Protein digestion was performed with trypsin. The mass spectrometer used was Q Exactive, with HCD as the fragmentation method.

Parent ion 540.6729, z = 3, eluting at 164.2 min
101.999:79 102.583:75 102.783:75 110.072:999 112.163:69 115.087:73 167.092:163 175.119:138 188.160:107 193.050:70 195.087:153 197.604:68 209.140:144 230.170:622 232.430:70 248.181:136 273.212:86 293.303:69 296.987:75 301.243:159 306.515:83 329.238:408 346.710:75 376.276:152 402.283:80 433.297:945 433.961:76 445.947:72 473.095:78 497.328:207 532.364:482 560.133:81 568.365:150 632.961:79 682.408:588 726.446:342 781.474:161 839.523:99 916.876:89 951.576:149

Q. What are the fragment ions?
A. 110.072 imm(H); 167.092 internal GH-CO; 195.087 internal GH; 230.170 intact tag; 301.243 a1+; 329.238 b1+; 376.276 y1+; 433.297 y2+; 497.328 b3+; 532.364 y3+; 568.365 b4+; 682.408 b5+; 726.446 y5+; 781.474 b6+; 839.523 y6+; 951.576 b8+

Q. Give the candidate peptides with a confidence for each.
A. (tmt)-VPAANVLGHVGK(tmt) [99%]

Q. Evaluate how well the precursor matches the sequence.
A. Calculated m/z 540.6714 implies an error of +2.7 ppm.

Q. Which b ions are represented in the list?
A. b1, b3, b4, b5, b6 and b8.